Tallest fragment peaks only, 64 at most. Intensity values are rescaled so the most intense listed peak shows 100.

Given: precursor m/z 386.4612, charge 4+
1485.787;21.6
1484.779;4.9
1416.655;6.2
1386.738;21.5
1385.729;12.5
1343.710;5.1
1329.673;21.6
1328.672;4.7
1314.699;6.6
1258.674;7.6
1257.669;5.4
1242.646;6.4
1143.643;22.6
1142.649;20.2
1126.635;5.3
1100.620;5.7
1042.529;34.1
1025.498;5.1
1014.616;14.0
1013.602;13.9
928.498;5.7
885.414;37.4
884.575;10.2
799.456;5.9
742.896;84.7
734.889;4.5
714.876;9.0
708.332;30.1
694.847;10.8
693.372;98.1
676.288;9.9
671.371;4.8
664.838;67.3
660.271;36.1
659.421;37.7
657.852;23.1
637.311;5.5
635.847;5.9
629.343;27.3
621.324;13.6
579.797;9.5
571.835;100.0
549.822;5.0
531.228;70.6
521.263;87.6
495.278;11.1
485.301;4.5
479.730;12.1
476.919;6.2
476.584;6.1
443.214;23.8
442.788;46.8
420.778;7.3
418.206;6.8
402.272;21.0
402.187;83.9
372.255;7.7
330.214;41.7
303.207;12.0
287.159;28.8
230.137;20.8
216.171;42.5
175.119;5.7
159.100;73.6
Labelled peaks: 175.119 y1; 418.206 y4; 676.288 y6; 159.100 z1; 230.137 z2; 287.159 z3; 402.187 z4; 531.228 z5; 660.271 z6; 885.414 z8; 443.214 z8^2; 521.263 z9^2; 621.324 z11^2; 1328.672 z12; 664.838 z12^2; 476.584 z13^3; 216.171 c2; 303.207 c3; 402.272 c4; 659.421 c6; 330.214 c6^2; 884.575 c8; 442.788 c8^2; 1013.602 c9; 1142.649 c10; 571.835 c10^2; 1257.669 c11; 629.343 c11^2; 1314.699 c12; 657.852 c12^2; 1385.729 c13; 693.372 c13^2; 1042.529 z9+H; 1242.646 z11+H; 1329.673 z12+H; 476.919 z13^3 isotope; 1143.643 c10 isotope; 1258.674 c11 isotope
Candidate: VVSVTRKPEEDGAR
How sure: almost certain
Next best: none
Modified residues: none; Elemental formula: C64H111N21O23; Theoretical neutral mass: 1541.8162 Da; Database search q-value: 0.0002; Order not shown by the fragments: K7-P8

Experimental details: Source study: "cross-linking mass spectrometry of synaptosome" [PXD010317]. The sample material stems from Mus musculus. Cross-linking mass spectrometry with the MS-cleavable cross-linker DSSO was used to map protein-protein interactions and complex architecture in synaptosome and microsome fractions from mouse hippocampus and cerebellum. Each preparation was fractionated by strong cation exchange and the later, higher-charged fractions were analysed by LC-MS. Conditions of this sample: run type: fraction series; strain: C57BL/6; material: hippocampus; extract: synaptosome fraction; treatment: DSSO cross-linking; fraction: SCX fraction 19. Digestion of the proteins employed trypsin. MS/MS on LTQ Orbitrap Elite, fragmentation by ETD.